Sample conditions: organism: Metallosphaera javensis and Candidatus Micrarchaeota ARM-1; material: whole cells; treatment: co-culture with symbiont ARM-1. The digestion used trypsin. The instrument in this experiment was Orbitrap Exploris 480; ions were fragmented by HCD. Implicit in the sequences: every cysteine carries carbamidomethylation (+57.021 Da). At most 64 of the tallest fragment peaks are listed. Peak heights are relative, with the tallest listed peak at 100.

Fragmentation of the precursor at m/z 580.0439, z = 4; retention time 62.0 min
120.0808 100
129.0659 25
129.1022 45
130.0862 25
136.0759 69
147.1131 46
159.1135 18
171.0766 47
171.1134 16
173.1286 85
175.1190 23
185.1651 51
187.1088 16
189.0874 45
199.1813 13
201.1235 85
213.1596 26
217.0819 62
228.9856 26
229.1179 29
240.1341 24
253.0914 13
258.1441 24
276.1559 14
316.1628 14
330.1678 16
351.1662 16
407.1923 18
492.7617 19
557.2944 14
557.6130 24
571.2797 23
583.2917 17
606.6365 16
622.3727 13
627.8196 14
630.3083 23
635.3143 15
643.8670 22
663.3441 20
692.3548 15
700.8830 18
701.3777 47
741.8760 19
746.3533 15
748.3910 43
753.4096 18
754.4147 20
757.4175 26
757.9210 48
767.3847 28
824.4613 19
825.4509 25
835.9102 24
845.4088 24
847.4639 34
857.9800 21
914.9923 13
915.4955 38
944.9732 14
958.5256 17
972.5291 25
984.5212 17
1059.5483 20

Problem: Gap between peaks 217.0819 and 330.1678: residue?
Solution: The observed gap, 113.0859, agrees with the residue mass of leucine or isoleucine (L/I), 113.0841.

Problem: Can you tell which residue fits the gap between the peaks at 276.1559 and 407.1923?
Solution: The gap is 131.0364, which matches methionine (M), residue mass 131.0405.

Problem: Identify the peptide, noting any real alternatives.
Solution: TDIVAFHDLTGYHVIEVMEK
Probability correct: 0.99
Close rivals: none close

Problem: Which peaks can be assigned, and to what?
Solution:
Imm-F: 120.08
y1-H2O: 129.10
y1-NH3: 130.09
Imm-Y: 136.08
y1: 147.11
a2: 189.09
b2: 217.08
y2-H2O: 258.14
y2: 276.16
b3: 330.17
y3: 407.19
y8 2+: 492.76
y14 3+: 557.61
y15 3+: 606.64
y16 3+: 630.31
y5: 635.31
y17 3+: 663.34
y6: 748.39
y13 2+: 767.38
y14 2+: 835.91
y7: 847.46
y16 2+: 944.97
y8: 984.52

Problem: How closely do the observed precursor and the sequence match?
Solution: The calculated m/z equals 580.0438; accordingly, the error equals +0.2 ppm.